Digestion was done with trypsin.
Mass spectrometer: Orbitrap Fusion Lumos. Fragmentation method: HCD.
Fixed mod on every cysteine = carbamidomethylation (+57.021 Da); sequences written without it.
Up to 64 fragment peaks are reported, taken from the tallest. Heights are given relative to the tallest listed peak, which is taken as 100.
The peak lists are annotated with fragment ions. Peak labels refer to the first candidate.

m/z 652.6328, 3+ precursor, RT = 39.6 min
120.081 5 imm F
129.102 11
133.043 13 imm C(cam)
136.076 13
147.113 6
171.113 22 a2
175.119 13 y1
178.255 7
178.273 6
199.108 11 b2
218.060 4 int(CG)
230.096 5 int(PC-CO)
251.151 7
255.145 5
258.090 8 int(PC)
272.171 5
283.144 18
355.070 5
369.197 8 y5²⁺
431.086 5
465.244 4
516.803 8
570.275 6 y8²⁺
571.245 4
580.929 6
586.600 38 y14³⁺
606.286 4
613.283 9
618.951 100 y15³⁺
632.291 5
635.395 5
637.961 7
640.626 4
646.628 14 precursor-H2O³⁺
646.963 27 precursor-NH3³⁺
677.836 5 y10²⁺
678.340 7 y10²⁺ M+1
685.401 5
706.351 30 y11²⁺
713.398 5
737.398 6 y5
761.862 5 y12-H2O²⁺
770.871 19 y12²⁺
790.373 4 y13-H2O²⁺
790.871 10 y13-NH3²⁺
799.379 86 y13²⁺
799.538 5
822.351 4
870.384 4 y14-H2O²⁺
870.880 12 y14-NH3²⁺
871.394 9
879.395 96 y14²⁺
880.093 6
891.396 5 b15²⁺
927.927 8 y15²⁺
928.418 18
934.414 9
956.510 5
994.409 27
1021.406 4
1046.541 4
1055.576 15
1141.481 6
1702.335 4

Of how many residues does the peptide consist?
16 amino acid residues.

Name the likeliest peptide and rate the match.
TPCGEGSKTWDRFQMR
Probability: 99%
Other possibilities: none